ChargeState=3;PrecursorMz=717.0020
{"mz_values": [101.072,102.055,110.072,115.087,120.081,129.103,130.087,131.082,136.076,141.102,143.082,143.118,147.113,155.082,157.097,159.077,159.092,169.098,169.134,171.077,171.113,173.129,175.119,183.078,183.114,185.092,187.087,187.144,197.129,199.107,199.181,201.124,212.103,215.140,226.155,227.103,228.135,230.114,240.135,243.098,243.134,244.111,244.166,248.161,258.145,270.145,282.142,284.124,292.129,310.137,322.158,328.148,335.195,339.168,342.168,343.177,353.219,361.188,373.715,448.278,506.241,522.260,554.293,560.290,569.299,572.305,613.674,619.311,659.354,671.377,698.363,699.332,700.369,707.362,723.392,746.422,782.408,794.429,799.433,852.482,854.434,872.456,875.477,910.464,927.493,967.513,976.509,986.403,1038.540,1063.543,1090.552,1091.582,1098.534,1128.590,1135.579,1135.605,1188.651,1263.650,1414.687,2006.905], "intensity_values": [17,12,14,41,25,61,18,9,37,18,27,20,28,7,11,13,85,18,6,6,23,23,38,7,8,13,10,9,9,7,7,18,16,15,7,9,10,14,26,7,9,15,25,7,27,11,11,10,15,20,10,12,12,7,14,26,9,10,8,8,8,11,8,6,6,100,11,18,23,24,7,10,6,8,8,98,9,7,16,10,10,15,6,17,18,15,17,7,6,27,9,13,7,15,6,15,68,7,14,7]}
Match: AASADSTTEGTPADGFTVLSTK, carrying a sodium ion in place of a proton (+21.982 Da) at an undetermined site
Conf.: tentative, 40%
Not ruled out: something else - tentative, 60%
Annotated peaks: {"a2": 115.087, "immonium F": 120.081, "y1-18": 129.103, "y1-17": 130.087, "b2": 143.082, "y1": 147.113, "y3-18^2": 159.092, "b3-18": 212.103, "b3": 230.114, "y2": 248.161, "y3": 335.195, "y4": 448.278, "y8": 852.482, "y9": 967.513, "y10": 1038.540, "y11": 1135.605, "y20": 2006.905}

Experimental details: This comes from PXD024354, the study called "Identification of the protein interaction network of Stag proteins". The sample originates from Homo sapiens. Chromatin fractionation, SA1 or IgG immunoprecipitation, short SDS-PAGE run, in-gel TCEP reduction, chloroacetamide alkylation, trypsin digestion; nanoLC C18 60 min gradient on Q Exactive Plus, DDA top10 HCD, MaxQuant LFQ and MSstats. Sample details: strain: HCT116 RAD21-mAID-mClover OsTIR1; material: chromatin-bound protein immunoprecipitate. The protein sample was treated with trypsin for digestion. Fragment m/z values are singly charged equivalents where a charge could be assigned, and as recorded otherwise.